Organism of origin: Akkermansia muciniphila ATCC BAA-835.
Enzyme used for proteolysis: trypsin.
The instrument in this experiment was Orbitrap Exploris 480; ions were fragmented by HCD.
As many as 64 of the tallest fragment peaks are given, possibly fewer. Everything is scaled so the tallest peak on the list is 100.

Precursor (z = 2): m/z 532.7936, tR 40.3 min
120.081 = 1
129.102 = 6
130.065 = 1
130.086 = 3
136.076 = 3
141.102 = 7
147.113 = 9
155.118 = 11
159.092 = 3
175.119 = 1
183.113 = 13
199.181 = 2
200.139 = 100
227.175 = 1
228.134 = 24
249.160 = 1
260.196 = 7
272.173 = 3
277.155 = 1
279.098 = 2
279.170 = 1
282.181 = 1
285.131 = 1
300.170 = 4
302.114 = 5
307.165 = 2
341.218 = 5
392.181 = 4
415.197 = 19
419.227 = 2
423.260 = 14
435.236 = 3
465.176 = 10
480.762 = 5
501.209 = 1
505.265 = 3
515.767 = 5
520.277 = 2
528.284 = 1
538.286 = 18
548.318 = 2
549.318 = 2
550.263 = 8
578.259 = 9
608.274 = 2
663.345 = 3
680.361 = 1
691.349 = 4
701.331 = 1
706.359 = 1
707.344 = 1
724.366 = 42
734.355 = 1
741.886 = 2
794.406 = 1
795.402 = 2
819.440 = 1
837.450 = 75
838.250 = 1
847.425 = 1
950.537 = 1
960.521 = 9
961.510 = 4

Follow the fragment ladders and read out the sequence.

Neutral precursor mass: 1063.573 Da, from m/z 532.7936 at charge 2+.

In the y series, reading runs from the C-terminus and begins at water plus a proton (19.018):
y1 147.113: +128.095 = K
y2 260.196: +113.083 = L/I
y3 423.260: +163.064 = Y
y4 538.286: +115.026 = D
y5 724.366: +186.080 = W
y6 837.450: +113.084 = L/I
y7 950.537: +113.087 = L/I
Last y ion to whole peptide (MH+): 114.04 = N

Start at 1.007 (a proton) and follow the b series from the N-terminus:
b2 228.134: +227.127 = possibly A + R, or L/I + N, or Q + V (order not shown)
b3 341.218: +113.084 = L/I

For the matched peptide, NILWDYLK, the calculated mass is 1063.570 Da. The mass differences alone cannot distinguish L from I.

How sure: almost certain, 99%
Fragment annotation: 147.113 y(1); 260.196 y(2); 423.260 y(3); 538.286 y(4); 724.366 y(5); 837.450 y(6); 419.227 y(6)²⁺; 950.537 y(7); 228.134 b(2); 341.218 b(3); 129.102 y(1)-H2O; 130.086 y(1)-NH3; 520.277 y(4)-H2O; 706.359 y(5)-H2O; 707.344 y(5)-NH3; 819.440 y(6)-H2O; 200.139 a(2); 199.181 int IL-CO; 227.175 int IL; 249.160 int YL-CO; 272.173 int LW-CO; 277.155 int YL; 279.098 int DY; 300.170 int LW; 302.114 int WD; 392.181 int DYL; 415.197 int LWD; 465.176 int WDY; 528.284 int ILWD; 578.259 int LWDY; 136.076 imm(Y); 159.092 imm(W)